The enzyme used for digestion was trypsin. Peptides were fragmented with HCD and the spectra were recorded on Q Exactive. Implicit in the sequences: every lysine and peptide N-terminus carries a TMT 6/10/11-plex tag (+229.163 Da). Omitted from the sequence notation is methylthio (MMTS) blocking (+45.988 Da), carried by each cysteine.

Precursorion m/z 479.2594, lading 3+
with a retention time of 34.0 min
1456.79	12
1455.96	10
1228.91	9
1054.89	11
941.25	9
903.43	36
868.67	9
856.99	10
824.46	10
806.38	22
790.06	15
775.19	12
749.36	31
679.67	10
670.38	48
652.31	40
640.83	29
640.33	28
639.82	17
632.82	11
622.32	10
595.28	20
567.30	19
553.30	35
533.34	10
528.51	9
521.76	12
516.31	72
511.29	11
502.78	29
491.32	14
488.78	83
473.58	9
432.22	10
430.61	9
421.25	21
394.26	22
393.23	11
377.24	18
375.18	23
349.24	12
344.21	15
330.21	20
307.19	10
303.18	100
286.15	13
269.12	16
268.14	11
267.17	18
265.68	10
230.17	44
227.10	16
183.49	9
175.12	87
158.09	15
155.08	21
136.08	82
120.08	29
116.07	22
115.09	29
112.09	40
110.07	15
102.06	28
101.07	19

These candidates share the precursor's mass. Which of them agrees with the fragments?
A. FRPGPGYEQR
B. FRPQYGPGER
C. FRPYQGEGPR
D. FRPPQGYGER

Answer: A
Count of matched b and y ions: 16 for A, 6 for B, 6 for C and 6 for D.

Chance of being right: 0.99
Fragment assignments: 175.12 is y1; 303.18 is y2; 432.22 is y3; 595.28 is y4; 652.31 is y5; 749.36 is y6; 375.18 is y6²⁺; 806.38 is y7; 903.43 is y8; 377.24 is b1; 533.34 is b2; 267.17 is b2²⁺; 344.21 is b4²⁺; 421.25 is b6²⁺; 502.78 is b7²⁺; 567.30 is b8²⁺; 158.09 is y1-NH3; 286.15 is y2-NH3; 521.76 is y9-NH3²⁺; 516.31 is b2-NH3; 307.19 is b3-NH3²⁺; 670.38 is b4-NH3; 824.46 is b6-NH3; 622.32 is b9-H2O²⁺; 349.24 is a1; 473.58 is precursor-NH3³⁺; 155.08 is internal-PG; 101.07 is imm(Q); 102.06 is imm(E); 112.09 is imm(R-NH3); 120.08 is imm(F); 136.08 is imm(Y); 230.17 is intact tag